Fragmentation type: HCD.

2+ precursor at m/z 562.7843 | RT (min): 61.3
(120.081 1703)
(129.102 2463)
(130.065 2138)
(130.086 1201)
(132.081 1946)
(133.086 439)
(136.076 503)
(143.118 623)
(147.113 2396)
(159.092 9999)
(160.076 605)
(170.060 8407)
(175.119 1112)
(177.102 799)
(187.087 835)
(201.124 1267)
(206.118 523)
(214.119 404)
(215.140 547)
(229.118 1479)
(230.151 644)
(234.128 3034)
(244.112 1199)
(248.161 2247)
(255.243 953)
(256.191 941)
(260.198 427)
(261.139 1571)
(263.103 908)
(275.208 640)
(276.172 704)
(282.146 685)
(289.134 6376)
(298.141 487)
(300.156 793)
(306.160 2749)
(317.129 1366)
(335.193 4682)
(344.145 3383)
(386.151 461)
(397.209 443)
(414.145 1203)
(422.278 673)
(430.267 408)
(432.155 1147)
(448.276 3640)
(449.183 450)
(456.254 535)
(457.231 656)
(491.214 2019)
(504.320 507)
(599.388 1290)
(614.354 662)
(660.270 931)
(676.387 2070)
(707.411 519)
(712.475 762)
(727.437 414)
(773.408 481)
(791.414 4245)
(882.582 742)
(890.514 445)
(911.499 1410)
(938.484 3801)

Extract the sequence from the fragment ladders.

In neutral form, the 2+ precursor at m/z 562.7843 has a mass of 1123.554 Da.

y series read C-terminus first; origin at water plus a proton (19.018):
y1 147.113: +128.095 = K
y2 248.161: +101.048 = T
y3 335.193: +87.032 = S
y4 448.276: +113.083 = L/I
y6 676.387: +228.111 = possibly D + L/I, or E + V, or M + P
y7 791.414: +115.027 = D
y8 938.484: +147.070 = F
From the end of the y ladder to the whole peptide (MH+): 186.08 = W

From these steps alone: WFD(228.111 Da)LSTK. L stands for leucine or isoleucine, which have the same mass.

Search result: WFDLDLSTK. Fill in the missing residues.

LD weighs 228.111, for the gap of 228.111.
Its calculated mass is 1123.555 Da, and the precursor gives 1123.554.

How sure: very high
Labelled peaks:
| m/z | ion |
|---|---|
| 120.08 | immonium F |
| 129.10 | y(1)-H2O |
| 130.09 | y(1)-NH3 |
| 147.11 | y(1) |
| 159.09 | immonium W |
| 230.15 | y(2)-H2O |
| 248.16 | y(2) |
| 306.16 | a(2) |
| 335.19 | y(3) |
| 344.15 | int DLD |
| 430.27 | y(4)-H2O |
| 448.28 | y(4) |
| 449.18 | b(3) |
| 457.23 | int DLDL |
| 491.21 | int FDLD |
| 676.39 | y(6) |
| 773.41 | y(7)-H2O |
| 791.41 | y(7) |
| 938.48 | y(8) |